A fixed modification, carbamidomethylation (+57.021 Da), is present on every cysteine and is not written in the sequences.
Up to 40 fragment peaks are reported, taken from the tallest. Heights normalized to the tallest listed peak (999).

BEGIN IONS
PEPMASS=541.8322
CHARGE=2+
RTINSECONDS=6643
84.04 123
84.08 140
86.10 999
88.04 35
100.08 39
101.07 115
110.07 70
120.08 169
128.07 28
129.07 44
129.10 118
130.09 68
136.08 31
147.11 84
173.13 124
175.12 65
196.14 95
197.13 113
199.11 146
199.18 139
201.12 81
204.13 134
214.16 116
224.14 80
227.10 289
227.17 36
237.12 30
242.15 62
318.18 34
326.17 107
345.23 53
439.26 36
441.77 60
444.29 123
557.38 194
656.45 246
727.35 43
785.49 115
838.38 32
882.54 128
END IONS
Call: LSPEVLVAVR (prob. 0.99)
PTMs: none
Formula: C49H87N13O14
Calculated mass: 1081.6495 Da
Explained intensity: 61%
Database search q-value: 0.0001
Order not shown by the fragments: L1-S2, A8-V9
Marked peaks:
m/z 84.04: Imm-E-H2O
m/z 86.10: Imm-L/I
m/z 173.13: a2+
m/z 175.12: y1+
m/z 199.11: PE-CO internal
m/z 201.12: b2+
m/z 227.10: PE internal
m/z 326.17: PEV internal
m/z 345.23: y3+
m/z 439.26: PEVL internal
m/z 441.77: y8++
m/z 444.29: y4+
m/z 557.38: y5+
m/z 656.45: y6+
m/z 785.49: y7+
m/z 882.54: y8+

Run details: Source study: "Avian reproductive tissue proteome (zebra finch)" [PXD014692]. The analysed material came from Taeniopygia guttata. The sample: run type: fraction series; extract: RIPA buffer protein extract, SDS-PAGE in-gel tryptic digest. Protease: trypsin. Fragmentation: HCD; instrument: Q Exactive.